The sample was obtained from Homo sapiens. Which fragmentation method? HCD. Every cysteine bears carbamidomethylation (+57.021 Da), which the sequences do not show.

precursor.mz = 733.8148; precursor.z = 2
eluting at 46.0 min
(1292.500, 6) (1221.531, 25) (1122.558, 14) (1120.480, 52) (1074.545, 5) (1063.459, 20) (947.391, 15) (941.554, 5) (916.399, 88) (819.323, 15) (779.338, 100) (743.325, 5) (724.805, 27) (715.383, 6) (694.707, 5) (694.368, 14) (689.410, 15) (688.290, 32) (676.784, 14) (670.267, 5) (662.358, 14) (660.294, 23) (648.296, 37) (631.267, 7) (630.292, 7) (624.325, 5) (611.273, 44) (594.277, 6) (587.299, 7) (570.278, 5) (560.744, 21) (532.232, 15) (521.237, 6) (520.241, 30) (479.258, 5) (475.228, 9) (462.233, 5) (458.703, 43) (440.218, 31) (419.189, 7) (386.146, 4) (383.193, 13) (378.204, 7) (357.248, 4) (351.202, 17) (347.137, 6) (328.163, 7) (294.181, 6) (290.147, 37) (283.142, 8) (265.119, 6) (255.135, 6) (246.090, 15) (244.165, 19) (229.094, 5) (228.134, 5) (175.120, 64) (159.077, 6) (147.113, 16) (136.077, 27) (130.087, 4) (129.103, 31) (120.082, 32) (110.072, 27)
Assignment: GGMTGFHMQTEDR
Match confidence: almost certain
Alternatives: none close
Mods: none; Cleavages seen: 11 of 12; From protein: Splicing factor 3B subunit 1 (SF3B1, O75533); Location: 439-451; Protein's organism: Homo sapiens; Neutral mass: 1465.615 Da; Order not fixed by the main ion series: none
Assignments: 779.338 [y6] | 916.399 [y7] | 175.120 [y1] | 1120.480 [y9] | 611.273 [y10++] | 458.703 [y7++] | 290.147 [y2] | 648.296 [y5] | 688.290 [b7] | 120.082 [imm F] | 520.241 [y4] | 110.072 [imm H] | 724.805 [p-H2O++] | 1221.531 [y10] | 660.294 [a7] | 560.744 [y9++] | 1063.459 [y8] | 246.090 [b3] | 819.323 [b8] | 532.232 [y8++] | 947.391 [b9] | 676.784 [y11++] | 631.267 [y5-NH3] | 630.292 [y5-H2O] | 419.189 [y3] | 347.137 [b4] | 1292.500 [b12] | 159.077 [int. TG] | 670.267 [b7-H2O] | 386.146 [b5-H2O]